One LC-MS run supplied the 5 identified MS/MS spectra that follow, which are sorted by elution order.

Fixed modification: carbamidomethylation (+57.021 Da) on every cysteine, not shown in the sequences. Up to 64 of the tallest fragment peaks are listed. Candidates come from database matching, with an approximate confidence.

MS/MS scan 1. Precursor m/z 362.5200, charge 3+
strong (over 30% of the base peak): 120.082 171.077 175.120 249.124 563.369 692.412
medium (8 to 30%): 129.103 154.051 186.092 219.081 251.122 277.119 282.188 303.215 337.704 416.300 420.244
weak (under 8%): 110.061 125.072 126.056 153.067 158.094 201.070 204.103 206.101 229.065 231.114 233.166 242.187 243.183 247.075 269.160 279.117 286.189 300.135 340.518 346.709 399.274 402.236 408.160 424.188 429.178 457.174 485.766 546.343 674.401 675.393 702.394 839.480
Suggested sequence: N[Deamidated]MFEFLKR
Probability: 99%
Next best: none close
Calculated mass: 1084.5376 Da
Mass error: +0.6 ppm
Annotation: 563.369 = y4, 120.082 = imm(F), 249.124 = FE-28 internal, 692.412 = y5, 175.120 = y1, 277.119 = FE internal, 416.300 = y3, 303.215 = y2, 337.704 = y5-18^2+, 219.081 = a2, 251.122 = MF-28 internal, 420.244 = y6^2+, 282.188 = y4^2+, 839.480 = y6, 286.189 = y2-17, 546.343 = y4-17, 674.401 = y5-18, 424.188 = FEF internal, 158.094 = y1-17, 229.065 = b2-18, 485.766 = y7^2+, 242.187 = LK internal, 279.117 = MF internal, 399.274 = y3-17, 346.709 = y5^2+, 247.075 = b2, 408.160 = MFE internal

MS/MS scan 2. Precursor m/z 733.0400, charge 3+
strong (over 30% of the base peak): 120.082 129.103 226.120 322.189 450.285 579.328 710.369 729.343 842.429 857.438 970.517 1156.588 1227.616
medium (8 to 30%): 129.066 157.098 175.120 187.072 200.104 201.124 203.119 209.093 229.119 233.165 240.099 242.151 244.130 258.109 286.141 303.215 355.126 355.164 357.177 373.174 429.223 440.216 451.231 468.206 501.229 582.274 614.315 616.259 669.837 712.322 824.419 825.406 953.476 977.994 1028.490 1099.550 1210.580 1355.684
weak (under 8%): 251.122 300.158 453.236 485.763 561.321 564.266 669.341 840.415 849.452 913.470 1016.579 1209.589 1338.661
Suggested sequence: DKEQDLLQAGELFMEFRK
Probability: 99%
Next best: none close
Calculated mass: 2196.0885 Da
Mass error: +4.4 ppm
Annotation: 857.438 = y6, 710.369 = y5, 729.343 = b6, 970.517 = y7, 1227.616 = y10, 129.103 = y1-18, 450.285 = y3, 1156.588 = y9, 579.328 = y4, 842.429 = b7, 226.120 = b2-18, 120.082 = imm(F), 187.072 = GE internal, 616.259 = b5, 373.174 = b3, 712.322 = b6-17, 244.130 = b2, 242.151 = LQ internal, 258.109 = EQ internal, 669.837 = y11-17^2+, 614.315 = y10^2+, 240.099 = EQ-18 internal, 355.164 = b3-18, 501.229 = b4, 429.223 = y6^2+, 1355.684 = y11, 824.419 = b7-18, 825.406 = b7-17, 229.119 = DL internal, 201.124 = DL-28 internal, 303.215 = y2, 357.177 = QDL internal, 200.104 = QA internal, 129.066 = AG internal, 840.415 = y6-17, 485.763 = y7^2+, 561.321 = y4-18, 564.266 = MEFR internal, 1209.589 = b11-18, 1338.661 = y11-17, 300.158 = GEL internal, 251.122 = b4^2+, 669.341 = y11-18^2+

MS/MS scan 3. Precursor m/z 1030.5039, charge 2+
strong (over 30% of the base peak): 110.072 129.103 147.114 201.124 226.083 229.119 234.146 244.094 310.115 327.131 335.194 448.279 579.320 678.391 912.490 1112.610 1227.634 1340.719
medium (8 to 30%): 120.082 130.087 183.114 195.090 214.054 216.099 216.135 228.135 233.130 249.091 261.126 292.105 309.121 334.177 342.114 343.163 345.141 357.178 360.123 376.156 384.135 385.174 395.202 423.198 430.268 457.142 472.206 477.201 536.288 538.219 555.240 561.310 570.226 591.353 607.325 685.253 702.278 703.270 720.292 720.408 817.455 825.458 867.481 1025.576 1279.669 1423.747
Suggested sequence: DLNETM[Oxidation]LDSLSFVMLTSK
Probability: 99%
Next best: none close
Calculated mass: 2058.9853 Da
Mass error: +3.8 ppm
Annotation: 201.124 = a2, 579.320 = y5, 335.194 = y3, 912.490 = y8, 448.279 = y4, 244.094 = NE internal, 234.146 = y2, 1227.634 = y11, 226.083 = NE-18 internal, 229.119 = b2, 678.391 = y6, 129.103 = y1-18, 1340.719 = y12, 1112.610 = y10, 327.131 = NET-18 internal, 147.114 = y1, 343.163 = b3, 825.458 = y7, 472.206 = b4, 261.126 = M[Oxidation]L internal, 702.278 = b6-18, 430.268 = y4-18, 1025.576 = y9, 249.091 = TM[Oxidation] internal, 345.141 = NET internal, 376.156 = M[Oxidation]LD internal, 477.201 = TM[Oxidation]LD internal, 120.082 = imm(F), 130.087 = y1-17, 216.135 = y2-18, 334.177 = SFV internal, 228.135 = LN internal, 561.310 = y5-18, 216.099 = NE-28 internal, 357.178 = LNE internal, 703.270 = b6-17, 720.292 = b6, 555.240 = b5-18

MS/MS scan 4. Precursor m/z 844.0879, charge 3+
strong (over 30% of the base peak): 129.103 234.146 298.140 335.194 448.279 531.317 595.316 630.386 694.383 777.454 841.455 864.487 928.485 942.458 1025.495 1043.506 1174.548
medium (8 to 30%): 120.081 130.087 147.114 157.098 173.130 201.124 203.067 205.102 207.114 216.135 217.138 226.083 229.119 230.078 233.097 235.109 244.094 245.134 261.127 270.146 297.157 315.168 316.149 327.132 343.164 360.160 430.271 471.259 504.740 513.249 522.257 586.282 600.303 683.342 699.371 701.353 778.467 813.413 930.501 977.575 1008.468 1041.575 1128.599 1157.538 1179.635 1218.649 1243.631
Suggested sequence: GDGLKDLNETMLDSLSFVM[Oxidation]LTSK
Probability: 99%
Next best: none close
Calculated mass: 2529.2342 Da
Mass error: +3.0 ppm
Annotation: 928.485 = y8, 864.487 = y8-64, 694.383 = y6, 335.194 = y3, 234.146 = y2, 129.103 = y1-18, 841.455 = y7, 595.316 = y5, 777.454 = y7-64, 630.386 = y6-64, 1043.506 = b10, 1025.495 = b10-18, 531.317 = y5-64, 942.458 = b9, 448.279 = y4, 1174.548 = b11, 298.140 = LDS-18 internal, 699.371 = b7, 813.413 = b8, 201.124 = SL internal, 513.249 = b10-18^2+, 217.138 = ML-28 internal, 147.114 = y1, 203.067 = DS internal, 229.119 = DL internal, 471.259 = b5, 315.168 = a4, 1243.631 = y11, 522.257 = b10^2+, 244.094 = NE internal, 1041.575 = y9, 173.130 = SL-28 internal, 316.149 = LDS internal, 130.087 = y1-17, 226.083 = NE-18 internal, 1179.635 = y11-64, 586.282 = b6, 1128.599 = y10, 343.164 = b4, 205.102 = TM-28 internal, 233.097 = TM internal, 216.135 = y2-18, 360.160 = MLD internal, 120.081 = imm(F), 261.127 = M[Oxidation]L internal, 207.114 = SF-28 internal, 977.575 = y9-64, 245.134 = ML internal, 430.271 = y4-18, 230.078 = b3, 235.109 = SF internal

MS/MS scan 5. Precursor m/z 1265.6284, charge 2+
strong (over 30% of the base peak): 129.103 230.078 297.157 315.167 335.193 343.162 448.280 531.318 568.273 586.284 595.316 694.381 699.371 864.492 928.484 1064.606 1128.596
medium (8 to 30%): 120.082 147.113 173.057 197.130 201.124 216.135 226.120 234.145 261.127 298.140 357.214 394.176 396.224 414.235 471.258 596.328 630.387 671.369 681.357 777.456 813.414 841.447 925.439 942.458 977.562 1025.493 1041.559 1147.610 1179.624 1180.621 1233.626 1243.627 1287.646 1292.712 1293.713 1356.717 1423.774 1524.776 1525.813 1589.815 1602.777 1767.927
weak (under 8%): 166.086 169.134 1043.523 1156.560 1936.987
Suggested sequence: GDGLKDLNETMLDSLSFVM[Oxidation]LTSK
Probability: 99%
Next best: none close
Calculated mass: 2529.2342 Da
Mass error: +3.2 ppm
Annotation: 129.103 = y1-18, 531.318 = y5-64, 586.284 = b6, 699.371 = b7, 335.193 = y3, 568.273 = b6-18, 595.316 = y5, 315.167 = a4, 1064.606 = y10-64, 928.484 = y8, 1128.596 = y10, 694.381 = y6, 230.078 = b3, 448.280 = y4, 343.162 = b4, 630.387 = y6-64, 1180.621 = y11-64 13C, 234.145 = y2, 471.258 = b5, 942.458 = b9, 1233.626 = parent-64^2+, 414.235 = DGLK internal, 1179.624 = y11-64, 1243.627 = y11, 841.447 = y7, 147.113 = y1, 120.082 = imm(F), 173.057 = b2, 813.414 = b8, 1356.717 = y12, 261.127 = M[Oxidation]L internal, 777.456 = y7-64, 1292.712 = y12-64, 1602.777 = b15, 1041.559 = y9, 216.135 = y2-18, 201.124 = SL internal, 357.214 = LKD internal, 925.439 = b9-17, 1025.493 = b10-18, 681.357 = b7-18

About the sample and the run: The sample originates from Homo sapiens. Digest: trypsin. Method used for fragmentation: HCD.